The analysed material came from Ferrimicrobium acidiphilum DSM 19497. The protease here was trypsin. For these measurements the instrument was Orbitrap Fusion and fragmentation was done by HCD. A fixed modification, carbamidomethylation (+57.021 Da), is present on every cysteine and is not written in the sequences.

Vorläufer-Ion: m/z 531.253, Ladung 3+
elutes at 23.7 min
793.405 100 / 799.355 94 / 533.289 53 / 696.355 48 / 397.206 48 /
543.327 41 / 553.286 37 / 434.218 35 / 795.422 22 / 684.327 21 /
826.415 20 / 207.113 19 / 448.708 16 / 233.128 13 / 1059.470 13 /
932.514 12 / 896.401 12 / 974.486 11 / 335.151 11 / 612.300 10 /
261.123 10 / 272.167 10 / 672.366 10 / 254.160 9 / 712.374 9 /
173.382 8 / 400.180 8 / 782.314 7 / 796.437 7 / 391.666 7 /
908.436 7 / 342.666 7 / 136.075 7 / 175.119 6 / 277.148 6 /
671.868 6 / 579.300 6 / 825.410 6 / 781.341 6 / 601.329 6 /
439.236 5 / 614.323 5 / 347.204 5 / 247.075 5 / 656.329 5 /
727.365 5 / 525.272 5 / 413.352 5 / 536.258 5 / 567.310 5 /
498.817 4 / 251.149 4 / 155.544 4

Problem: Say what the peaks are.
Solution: 175.12 y1; 335.15 y2; 434.22 y3; 533.29 y4; 696.36 y5; 793.41 y6; 397.21 y6++; 908.44 y7; 254.16 b2; 553.29 b5; 277.15 b5++; 684.33 b6; 342.67 b6++; 799.36 b7; 400.18 b7++; 896.40 b8; 448.71 b8++; 1059.47 b9; 536.26 b5-NH3; 781.34 b7-H2O; 391.67 b7-NH3++; 656.33 a6; 233.13 int(PY-CO); 247.08 int(MD); 261.12 int(PY); 136.08 Imm-Y

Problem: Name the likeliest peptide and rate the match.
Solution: RPNANMDPYVVCR (99%)

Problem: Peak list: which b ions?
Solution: b2, b5, b6, b7, b8 and b9.

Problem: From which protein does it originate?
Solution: Glutamine synthetase (glnII, A0A0D8FUH5), residues 309 to 321.

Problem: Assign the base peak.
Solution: Peak m/z 793.405 -> y6: the last 6 residues (PYVVCR), charge 1+.

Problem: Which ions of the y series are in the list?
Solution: y1, y2, y3, y4, y5, y6 and y7.